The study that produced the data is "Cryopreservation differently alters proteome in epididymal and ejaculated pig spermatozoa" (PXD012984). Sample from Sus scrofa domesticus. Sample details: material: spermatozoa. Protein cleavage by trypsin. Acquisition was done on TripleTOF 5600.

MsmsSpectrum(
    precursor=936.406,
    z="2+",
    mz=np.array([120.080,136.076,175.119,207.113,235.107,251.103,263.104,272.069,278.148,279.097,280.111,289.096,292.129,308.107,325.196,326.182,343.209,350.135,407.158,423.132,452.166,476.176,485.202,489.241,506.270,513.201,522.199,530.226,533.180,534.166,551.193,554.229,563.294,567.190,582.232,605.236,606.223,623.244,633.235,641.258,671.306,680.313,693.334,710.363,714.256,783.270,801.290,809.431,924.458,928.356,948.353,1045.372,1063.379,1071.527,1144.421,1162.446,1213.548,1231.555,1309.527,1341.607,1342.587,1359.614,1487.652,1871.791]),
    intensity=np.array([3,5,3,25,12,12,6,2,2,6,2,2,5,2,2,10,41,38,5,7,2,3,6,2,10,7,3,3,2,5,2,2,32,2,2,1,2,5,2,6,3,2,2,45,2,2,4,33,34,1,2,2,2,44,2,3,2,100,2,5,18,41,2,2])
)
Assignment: SFDYQC(cam)FDVFGYPAR
Assignment confidence: very strong, 99%
Mods: carbamidomethylation on C6
Formula: C87H114N20O25S
Order taken from the database: S1-F2, P13-A14
Peak labels: imm. F (120.080) | imm. Y (136.076) | y1 (175.119) | a2 (207.113) | b2 (235.107) | internal-DY-28 (251.103) | internal-FD (263.104) | internal-DY (279.097) | internal-C(cam)F-28 (280.111) | internal-QC(cam) (289.096) | internal-YQ (292.129) | internal-C(cam)F (308.107) | y3-18 (325.196) | y3-17 (326.182) | y3 (343.209) | b3 (350.135) | internal-DYQ (407.158) | internal-C(cam)FD (423.132) | a4 (485.202) | y4-17 (489.241) | y4 (506.270) | b4 (513.201) | internal-C(cam)FDV (522.199) | internal-QC(cam)FD (551.193) | internal-FDYQ (554.229) | y5 (563.294) | internal-DYQC(cam) (567.190) | b5-18 (623.244) | b5 (641.258) | y11-18(2+) (671.306) | y11(2+) (680.313) | y6-17 (693.334) | y6 (710.363) | b6-18 (783.270) | b6 (801.290) | y7 (809.431) | y8 (924.458) | b7 (948.353) | b8-18 (1045.372) | b8 (1063.379) | y9 (1071.527) | b9 (1162.446) | y10-18 (1213.548) | y10 (1231.555) | b10 (1309.527) | y11-18 (1341.607) | y11-17 (1342.587) | y11 (1359.614)